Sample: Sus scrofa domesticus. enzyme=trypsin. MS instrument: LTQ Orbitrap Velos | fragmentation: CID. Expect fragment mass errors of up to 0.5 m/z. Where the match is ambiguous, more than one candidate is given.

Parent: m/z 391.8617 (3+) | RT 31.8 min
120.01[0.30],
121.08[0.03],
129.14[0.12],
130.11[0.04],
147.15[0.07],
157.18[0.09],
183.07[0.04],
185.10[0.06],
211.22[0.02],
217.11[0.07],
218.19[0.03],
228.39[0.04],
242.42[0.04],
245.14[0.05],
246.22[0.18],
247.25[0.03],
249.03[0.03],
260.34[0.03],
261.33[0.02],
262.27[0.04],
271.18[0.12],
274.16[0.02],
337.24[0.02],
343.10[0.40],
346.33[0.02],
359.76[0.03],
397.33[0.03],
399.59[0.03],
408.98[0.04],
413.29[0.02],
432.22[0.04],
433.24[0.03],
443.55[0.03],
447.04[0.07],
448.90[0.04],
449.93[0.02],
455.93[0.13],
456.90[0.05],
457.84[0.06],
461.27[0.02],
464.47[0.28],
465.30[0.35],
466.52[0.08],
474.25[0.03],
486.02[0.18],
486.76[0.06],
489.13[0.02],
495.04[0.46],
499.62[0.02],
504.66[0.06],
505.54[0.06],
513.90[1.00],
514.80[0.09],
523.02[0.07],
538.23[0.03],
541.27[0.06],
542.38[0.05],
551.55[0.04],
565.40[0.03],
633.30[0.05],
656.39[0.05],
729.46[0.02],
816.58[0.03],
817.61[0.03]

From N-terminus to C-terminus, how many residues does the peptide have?
Residue count: 10.

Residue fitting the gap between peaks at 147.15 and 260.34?
The peaks are 113.19 apart, matching leucine or isoleucine (L/I) with residue mass 113.08.

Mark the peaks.
120.01 [immonium F], 129.14 [y1-H2O], 147.15 [y1], 245.14 [b2], 260.34 [y2], 271.18 [y5 2+], 343.10 [y9 3+], 397.33 [y3], 465.30 [y8 2+], 513.90 [y9 2+], 541.27 [y5], 633.30 [b5], 656.39 [y6]

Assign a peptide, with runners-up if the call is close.
FPLC(+57.02)DGSHIK (99%)

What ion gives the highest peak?
m/z 513.90: y9 2+, the last 9 residues (PLCDGSHIK), charge 2+.

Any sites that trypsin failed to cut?
None present.

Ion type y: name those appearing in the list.
y1, y2, y3, y5, y6, y8 and y9.